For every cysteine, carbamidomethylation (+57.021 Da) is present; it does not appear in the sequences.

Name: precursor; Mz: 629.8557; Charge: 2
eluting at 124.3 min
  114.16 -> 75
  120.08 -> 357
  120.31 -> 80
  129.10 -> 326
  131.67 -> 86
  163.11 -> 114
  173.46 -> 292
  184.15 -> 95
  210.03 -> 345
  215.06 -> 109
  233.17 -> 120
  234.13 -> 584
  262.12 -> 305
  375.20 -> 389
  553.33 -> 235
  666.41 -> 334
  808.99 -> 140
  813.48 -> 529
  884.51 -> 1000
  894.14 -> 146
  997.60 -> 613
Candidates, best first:
1. NFLAFIQHLR	0.99
Molecular formula: C60H91N17O13; Calculated mass: 1257.6982 Da; Precursor error: -1.1 ppm; Share of listed intensity explained: 69%; Bond coverage: 5 of 9; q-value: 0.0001; Source protein: Microsomal triglyceride transfer protein large subunit (MTTP, P55157); Organism: Homo sapiens; Measured neutral mass: 1257.697 Da
Fragment annotation:
m/z 120.08: immonium F
m/z 234.13: a2
m/z 262.12: b2
m/z 375.20: b3
m/z 553.33: y4
m/z 666.41: y5
m/z 813.48: y6
m/z 884.51: y7
m/z 997.60: y8

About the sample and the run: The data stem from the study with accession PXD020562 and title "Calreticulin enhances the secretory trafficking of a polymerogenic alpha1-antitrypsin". The sample was obtained from Homo sapiens. Digested with trypsin. MS2 fragmentation method: HCD.